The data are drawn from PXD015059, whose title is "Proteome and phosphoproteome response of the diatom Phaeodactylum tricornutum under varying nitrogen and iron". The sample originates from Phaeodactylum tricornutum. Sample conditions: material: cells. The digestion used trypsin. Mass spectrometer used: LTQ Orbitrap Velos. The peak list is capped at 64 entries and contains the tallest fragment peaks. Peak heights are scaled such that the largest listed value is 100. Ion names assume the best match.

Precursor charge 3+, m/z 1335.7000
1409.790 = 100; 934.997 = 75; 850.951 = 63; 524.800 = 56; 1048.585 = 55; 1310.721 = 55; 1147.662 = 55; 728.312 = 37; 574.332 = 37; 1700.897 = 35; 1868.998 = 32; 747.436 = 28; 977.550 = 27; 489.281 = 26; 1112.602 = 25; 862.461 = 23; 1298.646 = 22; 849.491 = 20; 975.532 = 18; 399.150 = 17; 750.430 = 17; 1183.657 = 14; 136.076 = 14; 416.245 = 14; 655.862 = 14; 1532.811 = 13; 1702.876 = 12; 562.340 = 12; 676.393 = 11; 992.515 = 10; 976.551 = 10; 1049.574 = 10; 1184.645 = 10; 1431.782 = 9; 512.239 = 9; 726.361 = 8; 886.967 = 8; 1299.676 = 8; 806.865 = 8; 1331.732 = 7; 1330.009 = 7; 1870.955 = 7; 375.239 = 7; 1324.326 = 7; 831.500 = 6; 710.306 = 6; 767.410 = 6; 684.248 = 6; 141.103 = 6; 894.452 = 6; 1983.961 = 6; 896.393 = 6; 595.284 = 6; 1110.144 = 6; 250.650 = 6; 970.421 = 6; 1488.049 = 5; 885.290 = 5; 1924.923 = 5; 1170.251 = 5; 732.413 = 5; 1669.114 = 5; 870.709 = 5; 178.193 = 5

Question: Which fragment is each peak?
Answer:
375.24 y3
676.39 y6
747.44 y7
862.46 y8
975.53 y9
1112.60 y10
1183.66 y11
1431.78 y13
1532.81 y14
1700.90 y16
850.95 y16++
1869.00 y18
935.00 y18++
992.52 y19++
1298.65 y25++
562.34 b3
750.43 b5
849.49 b6
977.55 b7
1048.59 b8
1147.66 b9
1310.72 b10
1409.79 b11
732.41 b5-H2O
831.50 b6-H2O
1330.01 prec-NH3+++
399.15 int. PADD
136.08 imm. Y

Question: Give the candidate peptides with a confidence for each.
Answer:
  [+304.2054]-GSITSVQAVYVPADDLTDPAPATTFAHLDATTVLSR	99%

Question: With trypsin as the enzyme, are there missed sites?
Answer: No site was missed.

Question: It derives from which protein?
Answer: ATP synthase subunit beta (atpB, B7FS46), residues 328 to 363.

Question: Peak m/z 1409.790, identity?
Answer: The ion b11 accounts for m/z 1409.790: the first 11 residues (GSITSVQAVYV), charge 1+.